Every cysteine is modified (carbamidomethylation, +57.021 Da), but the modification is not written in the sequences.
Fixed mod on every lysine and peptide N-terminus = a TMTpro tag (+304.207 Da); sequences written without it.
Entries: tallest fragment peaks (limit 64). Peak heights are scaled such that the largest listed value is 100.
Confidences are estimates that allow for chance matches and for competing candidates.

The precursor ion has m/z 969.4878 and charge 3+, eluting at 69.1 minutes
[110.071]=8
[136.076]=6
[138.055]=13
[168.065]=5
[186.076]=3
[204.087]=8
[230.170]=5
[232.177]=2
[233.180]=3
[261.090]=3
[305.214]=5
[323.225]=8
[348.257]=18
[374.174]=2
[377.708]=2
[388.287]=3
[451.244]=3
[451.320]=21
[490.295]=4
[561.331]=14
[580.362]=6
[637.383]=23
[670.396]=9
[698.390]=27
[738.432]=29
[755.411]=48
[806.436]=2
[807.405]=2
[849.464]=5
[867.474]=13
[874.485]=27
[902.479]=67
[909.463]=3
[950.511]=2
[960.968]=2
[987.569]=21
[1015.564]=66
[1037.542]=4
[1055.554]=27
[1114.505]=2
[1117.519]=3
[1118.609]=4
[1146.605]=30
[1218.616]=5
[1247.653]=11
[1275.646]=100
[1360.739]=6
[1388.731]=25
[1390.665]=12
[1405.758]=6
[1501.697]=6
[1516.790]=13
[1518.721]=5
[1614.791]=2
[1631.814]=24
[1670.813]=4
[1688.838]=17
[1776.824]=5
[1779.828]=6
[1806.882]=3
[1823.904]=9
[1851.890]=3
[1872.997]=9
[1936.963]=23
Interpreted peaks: 451.320 is y1 +K | 580.362 is y2 +E | 637.383 is y3 +G | 738.432 is y4 +T | 867.474 is y5 +E | 1055.554 is y7 +ST | 1218.616 is y8 +Y | 1390.665 is y10 +DG | 1518.721 is y11 +Q | 490.295 is b2 +AN | 561.331 is b3 +A | 698.390 is b4 +H | 755.411 is b5 +G | 902.479 is b6 +F | 1015.564 is b7 +I | 1146.605 is b8 +M | 1275.646 is b9 +E | 1388.731 is b10 +L | 1516.790 is b11 +Q | 1631.814 is b12 +D | 1688.838 is b13 +G | 1851.890 is b14 +Y | 849.464 is y5-H2O | 950.511 is y6-H2O | 1037.542 is y7-H2O | 1501.697 is y11-NH3 | 1614.791 is b12-NH3 | 807.405 is b12-H2O++ | 1670.813 is b13-H2O | 960.968 is b15-H2O++ | 348.257 is a1 | 670.396 is a4 | 874.485 is a6 | 987.569 is a7 | 1118.609 is a8 | 1247.653 is a9 | 1360.739 is a10 | 1823.904 is a14 | 261.090 is int(ME) | 374.174 is int(IME) | 110.071 is H immonium | 136.076 is Y immonium | 305.214 is tag ion
Candidate: ANAHGFIMELQDGYSTETGEK (confidence 99%)
Modifications: only the fixed ones | Theoretical neutral mass: 2905.4413 Da | Precursor error: +0.1 ppm | Intensity explained: 86% | Bond coverage: 18 of 20 | Taxon: Rattus norvegicus | Order taken from the database: A1-N2, S15-T16

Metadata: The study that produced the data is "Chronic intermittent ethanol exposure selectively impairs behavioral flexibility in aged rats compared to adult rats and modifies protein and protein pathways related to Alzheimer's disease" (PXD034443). Organism of origin: Rattus norvegicus. Sample details: material: hippocampus; time: aged (70 weeks old at start); tmt mix: ethanol gavage and water gavage rats; fraction: 21. Enzymatic digestion was performed using trypsin. Instrument: Q Exactive HF.